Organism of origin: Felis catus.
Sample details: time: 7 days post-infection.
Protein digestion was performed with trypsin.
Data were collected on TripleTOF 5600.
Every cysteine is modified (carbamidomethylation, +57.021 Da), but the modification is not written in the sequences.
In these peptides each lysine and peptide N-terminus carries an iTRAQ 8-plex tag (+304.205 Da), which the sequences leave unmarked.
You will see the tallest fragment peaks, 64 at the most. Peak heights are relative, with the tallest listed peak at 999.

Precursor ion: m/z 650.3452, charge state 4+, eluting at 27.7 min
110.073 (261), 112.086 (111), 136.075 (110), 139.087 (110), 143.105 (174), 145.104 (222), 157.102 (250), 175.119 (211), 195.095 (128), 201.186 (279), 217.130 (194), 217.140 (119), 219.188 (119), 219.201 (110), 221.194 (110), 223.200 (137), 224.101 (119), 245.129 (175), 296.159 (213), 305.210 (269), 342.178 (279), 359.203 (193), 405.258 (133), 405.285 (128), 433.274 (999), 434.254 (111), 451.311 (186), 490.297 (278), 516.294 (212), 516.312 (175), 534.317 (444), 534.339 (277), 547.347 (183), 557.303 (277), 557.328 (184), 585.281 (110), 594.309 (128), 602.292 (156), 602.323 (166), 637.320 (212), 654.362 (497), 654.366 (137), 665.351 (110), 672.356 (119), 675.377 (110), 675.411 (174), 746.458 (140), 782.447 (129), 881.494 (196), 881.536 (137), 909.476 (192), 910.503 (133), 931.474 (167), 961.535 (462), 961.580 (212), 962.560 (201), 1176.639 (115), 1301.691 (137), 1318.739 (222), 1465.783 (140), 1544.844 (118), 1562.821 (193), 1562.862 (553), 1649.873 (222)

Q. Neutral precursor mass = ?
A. (m/z − 1.00728) × 4 = 2597.352 Da.

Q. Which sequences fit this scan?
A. QTPSGSSSPFSNRPPLPPTPSR
Assignment confidence: 99%

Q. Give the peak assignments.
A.
112.086: imm R-17
175.119: y1
245.129: y2-17
296.159: internal-PPT
305.210: intact tag
342.178: y3-17
359.203: y3
433.274: b1
516.312: b2-18
534.317: b2
557.303: y5
637.320: y6-17
654.362: y6
931.474: b7-18
961.535: y9
1301.691: y12-17
1318.739: y12
1465.783: y13
1544.844: y14-18
1562.862: y14
1649.873: y15